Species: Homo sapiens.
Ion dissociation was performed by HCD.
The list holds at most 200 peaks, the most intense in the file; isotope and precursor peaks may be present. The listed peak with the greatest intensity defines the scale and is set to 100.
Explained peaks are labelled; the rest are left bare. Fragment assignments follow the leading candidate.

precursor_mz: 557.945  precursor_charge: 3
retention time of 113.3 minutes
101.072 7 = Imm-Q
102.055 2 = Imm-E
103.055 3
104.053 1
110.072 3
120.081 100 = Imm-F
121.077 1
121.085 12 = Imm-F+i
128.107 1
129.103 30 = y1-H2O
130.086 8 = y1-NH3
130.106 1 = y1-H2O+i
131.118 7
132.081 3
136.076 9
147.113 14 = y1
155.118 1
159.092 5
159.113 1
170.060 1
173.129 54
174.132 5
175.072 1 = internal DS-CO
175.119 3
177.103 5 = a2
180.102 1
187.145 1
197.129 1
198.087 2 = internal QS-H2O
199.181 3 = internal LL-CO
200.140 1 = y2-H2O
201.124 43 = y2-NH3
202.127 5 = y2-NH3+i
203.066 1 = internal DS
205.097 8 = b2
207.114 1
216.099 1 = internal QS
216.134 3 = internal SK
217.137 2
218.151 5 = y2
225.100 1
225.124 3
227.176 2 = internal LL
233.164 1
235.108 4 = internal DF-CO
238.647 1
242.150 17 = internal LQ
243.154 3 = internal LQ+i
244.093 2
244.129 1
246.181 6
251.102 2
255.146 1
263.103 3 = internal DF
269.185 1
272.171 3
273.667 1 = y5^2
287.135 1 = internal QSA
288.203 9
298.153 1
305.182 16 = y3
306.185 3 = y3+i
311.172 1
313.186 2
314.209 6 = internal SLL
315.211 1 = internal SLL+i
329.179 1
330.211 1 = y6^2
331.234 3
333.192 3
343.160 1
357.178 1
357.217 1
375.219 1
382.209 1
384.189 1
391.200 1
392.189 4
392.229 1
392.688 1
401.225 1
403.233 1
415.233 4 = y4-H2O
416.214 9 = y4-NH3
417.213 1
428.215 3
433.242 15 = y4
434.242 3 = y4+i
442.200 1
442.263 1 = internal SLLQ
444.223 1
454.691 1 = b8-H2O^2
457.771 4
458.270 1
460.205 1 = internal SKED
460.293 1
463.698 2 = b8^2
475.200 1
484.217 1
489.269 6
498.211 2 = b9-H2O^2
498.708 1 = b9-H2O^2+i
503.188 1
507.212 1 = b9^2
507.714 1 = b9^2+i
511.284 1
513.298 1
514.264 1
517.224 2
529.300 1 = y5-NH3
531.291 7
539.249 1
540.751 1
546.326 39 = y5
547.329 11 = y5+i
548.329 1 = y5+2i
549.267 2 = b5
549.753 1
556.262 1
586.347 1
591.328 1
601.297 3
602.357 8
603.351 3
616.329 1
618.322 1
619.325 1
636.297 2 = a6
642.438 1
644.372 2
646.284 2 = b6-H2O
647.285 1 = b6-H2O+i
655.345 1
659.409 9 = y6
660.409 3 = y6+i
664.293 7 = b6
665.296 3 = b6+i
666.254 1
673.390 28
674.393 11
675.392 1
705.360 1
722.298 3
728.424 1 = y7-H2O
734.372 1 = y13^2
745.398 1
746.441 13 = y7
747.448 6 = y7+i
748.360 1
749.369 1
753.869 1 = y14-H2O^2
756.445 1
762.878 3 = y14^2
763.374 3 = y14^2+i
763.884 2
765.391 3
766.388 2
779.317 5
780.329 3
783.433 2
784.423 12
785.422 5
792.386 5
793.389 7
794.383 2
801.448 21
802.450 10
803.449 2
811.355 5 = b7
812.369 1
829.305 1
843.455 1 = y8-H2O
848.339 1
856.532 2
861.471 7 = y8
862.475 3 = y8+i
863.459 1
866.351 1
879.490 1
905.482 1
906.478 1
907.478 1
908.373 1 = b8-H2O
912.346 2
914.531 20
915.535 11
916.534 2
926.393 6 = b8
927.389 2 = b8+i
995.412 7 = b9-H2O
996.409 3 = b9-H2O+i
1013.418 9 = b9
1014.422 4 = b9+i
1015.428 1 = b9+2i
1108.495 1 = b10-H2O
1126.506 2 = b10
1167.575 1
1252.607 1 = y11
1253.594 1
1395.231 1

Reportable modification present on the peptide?
No, there is none to report.

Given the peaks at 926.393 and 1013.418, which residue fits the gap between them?
The match is serine (S): gap 87.025, residue mass 87.032.

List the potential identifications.
FGSKEDFDSLLQSAK (confidence 0.99)
Likely co-fragmented peptide: KDFINFISDKEWK/3 at m/z 557.29, with b2 244.129, y2 333.192, b3 391.200, b5 618.322, y5 705.360, b6 765.391, y6 792.386